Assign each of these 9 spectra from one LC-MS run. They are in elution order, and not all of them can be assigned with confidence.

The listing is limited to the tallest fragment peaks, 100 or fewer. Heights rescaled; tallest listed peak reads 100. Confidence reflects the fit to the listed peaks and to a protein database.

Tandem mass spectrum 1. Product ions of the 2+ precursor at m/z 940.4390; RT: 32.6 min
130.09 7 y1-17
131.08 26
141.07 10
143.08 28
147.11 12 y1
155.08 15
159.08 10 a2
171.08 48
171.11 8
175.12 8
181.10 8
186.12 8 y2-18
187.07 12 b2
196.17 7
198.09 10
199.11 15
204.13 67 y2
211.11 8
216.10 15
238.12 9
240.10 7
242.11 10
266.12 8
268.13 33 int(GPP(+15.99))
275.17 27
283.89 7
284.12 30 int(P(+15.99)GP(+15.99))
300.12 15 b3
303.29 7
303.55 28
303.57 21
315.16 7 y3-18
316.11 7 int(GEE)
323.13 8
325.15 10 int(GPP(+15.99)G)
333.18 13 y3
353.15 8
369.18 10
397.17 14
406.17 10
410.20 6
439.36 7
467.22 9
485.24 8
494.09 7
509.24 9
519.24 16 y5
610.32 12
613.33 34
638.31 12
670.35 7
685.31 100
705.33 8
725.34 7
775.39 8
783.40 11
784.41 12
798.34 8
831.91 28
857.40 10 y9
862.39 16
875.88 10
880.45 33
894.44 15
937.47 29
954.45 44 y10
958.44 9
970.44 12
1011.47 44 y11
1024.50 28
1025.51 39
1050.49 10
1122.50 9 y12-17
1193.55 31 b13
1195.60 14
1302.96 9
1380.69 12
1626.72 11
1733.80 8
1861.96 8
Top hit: GEP(+15.99)GP(+15.99)TGIQGPP(+15.99)GPAGEEGK (40%)

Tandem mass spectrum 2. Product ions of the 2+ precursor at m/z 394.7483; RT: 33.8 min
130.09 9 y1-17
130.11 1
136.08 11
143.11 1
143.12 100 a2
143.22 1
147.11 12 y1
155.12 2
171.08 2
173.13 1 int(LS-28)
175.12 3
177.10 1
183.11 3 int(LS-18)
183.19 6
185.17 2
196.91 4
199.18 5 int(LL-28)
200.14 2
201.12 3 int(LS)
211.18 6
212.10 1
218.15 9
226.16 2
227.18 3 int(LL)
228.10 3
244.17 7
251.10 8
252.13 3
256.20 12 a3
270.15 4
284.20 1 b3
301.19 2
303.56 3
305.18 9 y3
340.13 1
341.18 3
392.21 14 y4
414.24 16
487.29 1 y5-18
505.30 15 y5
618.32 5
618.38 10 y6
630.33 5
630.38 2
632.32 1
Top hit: GLLLSASK (95%)
From protein: SEC14 like lipid binding 2 (SEC14L2, F7DIB3)
Protein positions: 110-117

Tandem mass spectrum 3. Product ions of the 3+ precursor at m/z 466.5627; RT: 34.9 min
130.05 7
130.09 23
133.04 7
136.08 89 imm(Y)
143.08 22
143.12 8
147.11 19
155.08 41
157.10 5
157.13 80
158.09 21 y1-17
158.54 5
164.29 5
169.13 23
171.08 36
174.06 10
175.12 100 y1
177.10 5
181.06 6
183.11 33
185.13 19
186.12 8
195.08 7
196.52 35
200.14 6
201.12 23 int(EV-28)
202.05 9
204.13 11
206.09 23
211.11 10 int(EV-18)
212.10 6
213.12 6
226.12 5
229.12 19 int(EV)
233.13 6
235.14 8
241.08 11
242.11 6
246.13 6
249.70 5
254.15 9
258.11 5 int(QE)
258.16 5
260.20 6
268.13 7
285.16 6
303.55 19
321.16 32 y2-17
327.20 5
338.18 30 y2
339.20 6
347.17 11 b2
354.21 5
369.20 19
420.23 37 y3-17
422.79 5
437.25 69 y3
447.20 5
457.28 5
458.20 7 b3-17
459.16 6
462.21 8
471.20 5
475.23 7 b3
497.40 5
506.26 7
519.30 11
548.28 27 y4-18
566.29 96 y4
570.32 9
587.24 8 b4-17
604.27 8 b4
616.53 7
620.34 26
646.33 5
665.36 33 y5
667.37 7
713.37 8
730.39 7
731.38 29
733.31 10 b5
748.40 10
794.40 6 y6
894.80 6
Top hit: KW(+31.99)QEEVEVYR (85%)
From protein: Apolipoprotein A-I (APOA1, A0A9L0RR06)
Protein positions: 130-139

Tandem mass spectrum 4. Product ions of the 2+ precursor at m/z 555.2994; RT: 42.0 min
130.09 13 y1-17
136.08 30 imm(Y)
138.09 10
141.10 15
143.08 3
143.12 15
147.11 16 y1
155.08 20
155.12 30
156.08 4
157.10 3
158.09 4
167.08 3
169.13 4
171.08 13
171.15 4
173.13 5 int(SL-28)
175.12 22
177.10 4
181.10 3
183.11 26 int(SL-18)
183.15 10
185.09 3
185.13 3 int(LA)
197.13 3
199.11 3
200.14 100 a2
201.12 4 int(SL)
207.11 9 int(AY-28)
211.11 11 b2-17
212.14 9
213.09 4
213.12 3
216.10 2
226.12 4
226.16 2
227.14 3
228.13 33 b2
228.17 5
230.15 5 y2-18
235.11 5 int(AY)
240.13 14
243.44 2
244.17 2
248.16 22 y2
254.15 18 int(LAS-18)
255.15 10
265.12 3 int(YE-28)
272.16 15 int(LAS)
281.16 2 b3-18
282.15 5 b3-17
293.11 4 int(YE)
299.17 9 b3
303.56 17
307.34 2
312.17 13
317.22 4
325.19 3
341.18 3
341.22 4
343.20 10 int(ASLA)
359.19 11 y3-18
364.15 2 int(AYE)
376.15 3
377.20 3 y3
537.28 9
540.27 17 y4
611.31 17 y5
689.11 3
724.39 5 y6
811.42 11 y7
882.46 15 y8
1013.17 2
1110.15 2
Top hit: NLASLAYETK (99%)
From protein: Complement component C9 (C9, P48770)
Protein positions: 198-207

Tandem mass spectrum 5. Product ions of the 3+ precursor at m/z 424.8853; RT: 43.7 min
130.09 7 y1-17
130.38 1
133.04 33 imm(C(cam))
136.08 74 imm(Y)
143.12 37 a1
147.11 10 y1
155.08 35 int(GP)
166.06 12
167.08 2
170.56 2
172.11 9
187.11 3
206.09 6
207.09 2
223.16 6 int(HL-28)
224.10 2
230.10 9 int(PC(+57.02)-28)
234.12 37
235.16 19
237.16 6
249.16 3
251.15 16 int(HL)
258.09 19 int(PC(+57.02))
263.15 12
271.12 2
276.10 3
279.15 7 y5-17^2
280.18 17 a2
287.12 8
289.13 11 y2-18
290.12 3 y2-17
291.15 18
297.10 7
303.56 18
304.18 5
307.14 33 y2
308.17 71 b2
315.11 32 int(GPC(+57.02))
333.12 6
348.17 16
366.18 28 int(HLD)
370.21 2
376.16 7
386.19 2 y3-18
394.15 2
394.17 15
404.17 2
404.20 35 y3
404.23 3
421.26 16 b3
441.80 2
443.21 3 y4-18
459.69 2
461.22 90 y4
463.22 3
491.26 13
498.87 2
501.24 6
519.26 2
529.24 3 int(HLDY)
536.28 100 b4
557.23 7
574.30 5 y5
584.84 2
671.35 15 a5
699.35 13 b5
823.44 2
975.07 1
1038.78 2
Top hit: (+57.02)-LHLDYIGPC(+57.02)K (50%); alternatively LH(+57.02)LDYIGPC(+57.02)K (20%)
Positional isomers that this scan does not fully resolve.

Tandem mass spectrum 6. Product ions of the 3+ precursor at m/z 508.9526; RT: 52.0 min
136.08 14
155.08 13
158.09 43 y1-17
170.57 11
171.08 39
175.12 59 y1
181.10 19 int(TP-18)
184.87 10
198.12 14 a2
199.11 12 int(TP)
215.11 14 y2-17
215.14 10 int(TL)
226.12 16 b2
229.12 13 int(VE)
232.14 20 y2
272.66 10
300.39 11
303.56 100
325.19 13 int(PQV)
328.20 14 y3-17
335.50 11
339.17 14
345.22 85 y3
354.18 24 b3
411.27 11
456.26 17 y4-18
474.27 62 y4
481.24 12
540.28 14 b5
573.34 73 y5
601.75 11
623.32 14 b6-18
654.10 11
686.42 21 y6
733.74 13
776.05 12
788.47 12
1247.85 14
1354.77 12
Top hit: (+57.02)-APQVSTPTLVEIGR (70%)

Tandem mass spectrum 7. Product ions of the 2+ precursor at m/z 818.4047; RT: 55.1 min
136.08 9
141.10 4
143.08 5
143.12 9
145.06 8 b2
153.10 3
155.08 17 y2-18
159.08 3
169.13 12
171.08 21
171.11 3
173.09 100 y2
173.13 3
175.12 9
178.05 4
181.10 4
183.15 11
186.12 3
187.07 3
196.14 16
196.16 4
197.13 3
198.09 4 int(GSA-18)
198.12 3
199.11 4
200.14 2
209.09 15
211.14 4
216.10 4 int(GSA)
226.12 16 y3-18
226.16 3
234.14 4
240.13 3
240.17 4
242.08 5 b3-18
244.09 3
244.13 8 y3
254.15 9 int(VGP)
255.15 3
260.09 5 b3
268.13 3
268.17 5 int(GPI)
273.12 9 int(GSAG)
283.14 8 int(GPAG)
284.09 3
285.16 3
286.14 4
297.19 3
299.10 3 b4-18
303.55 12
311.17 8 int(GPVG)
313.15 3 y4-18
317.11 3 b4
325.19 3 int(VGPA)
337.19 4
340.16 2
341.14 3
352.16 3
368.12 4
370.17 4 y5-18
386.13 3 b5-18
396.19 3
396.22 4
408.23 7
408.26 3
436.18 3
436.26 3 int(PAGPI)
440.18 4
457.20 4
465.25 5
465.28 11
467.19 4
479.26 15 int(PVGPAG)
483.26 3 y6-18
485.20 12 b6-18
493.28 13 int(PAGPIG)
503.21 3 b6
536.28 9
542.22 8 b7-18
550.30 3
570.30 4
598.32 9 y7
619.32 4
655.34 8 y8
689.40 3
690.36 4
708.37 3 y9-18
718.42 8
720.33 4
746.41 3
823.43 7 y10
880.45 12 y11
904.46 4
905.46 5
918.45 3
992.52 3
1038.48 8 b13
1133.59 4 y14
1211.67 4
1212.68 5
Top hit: GSDGSVGPVGPAGPIGSAGP (99%)
From protein: Collagen type I alpha 2 chain (COL1A2, F6RTI8)
Protein positions: 233-252

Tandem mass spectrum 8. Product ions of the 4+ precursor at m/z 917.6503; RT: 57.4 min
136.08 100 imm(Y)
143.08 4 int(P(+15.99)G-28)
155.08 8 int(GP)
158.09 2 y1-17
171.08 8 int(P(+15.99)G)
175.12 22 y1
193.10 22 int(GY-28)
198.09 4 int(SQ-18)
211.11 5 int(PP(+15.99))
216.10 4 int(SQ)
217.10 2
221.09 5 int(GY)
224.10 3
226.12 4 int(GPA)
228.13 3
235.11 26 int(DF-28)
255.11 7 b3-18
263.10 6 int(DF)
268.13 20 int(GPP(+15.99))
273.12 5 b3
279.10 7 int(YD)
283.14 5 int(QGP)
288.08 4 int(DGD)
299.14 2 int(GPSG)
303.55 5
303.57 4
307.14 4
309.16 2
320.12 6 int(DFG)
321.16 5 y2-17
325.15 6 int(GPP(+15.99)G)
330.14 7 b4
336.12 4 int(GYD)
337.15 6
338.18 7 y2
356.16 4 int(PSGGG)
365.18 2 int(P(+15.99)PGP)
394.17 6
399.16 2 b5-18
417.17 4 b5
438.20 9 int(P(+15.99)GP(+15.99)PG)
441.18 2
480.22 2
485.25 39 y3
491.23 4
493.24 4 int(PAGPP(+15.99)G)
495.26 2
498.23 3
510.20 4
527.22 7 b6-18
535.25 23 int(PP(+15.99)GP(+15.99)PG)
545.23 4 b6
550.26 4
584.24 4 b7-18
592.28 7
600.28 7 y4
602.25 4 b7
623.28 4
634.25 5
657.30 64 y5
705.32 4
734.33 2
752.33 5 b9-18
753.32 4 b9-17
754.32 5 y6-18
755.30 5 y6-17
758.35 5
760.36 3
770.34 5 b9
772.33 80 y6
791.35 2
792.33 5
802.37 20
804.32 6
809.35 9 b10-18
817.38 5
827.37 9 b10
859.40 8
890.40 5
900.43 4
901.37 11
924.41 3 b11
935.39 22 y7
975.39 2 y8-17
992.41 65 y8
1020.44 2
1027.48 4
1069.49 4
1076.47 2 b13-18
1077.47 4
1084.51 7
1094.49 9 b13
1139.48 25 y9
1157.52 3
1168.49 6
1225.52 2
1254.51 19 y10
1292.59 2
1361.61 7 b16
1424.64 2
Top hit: GSQGSQGPAGPP(+15.99)GP(+15.99)PGPP(+15.99)GPP(+15.99)GPSGGGYDFGYDGDFYR (30%); alternatively GSQGSQGPAGPP(+15.99)GPP(+15.99)GPP(+15.99)GP(+15.99)PGPSGGGYDFGYDGDFYR (30%)
Positional isomers that this scan does not fully resolve.

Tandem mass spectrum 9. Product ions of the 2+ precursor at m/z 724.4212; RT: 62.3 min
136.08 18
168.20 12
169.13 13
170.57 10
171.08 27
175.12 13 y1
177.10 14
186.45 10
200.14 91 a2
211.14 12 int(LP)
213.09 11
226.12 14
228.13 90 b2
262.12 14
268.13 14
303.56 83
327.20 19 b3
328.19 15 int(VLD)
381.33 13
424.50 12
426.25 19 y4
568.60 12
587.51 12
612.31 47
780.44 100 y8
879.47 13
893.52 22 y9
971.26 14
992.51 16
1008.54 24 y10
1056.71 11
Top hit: NIVLDLPSAVPGPR (99%)
From protein: Sulfhydryl oxidase (QSOX1, A0A9L0S1K0)
Protein positions: 547-560

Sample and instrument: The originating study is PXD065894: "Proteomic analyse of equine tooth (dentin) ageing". Species: Equus caballus. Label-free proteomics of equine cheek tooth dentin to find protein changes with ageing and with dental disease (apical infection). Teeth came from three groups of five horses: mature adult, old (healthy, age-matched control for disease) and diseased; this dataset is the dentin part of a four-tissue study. Recorded for this sample: material: dentin. Proteins were proteolysed with trypsin. Run on Q Exactive HF.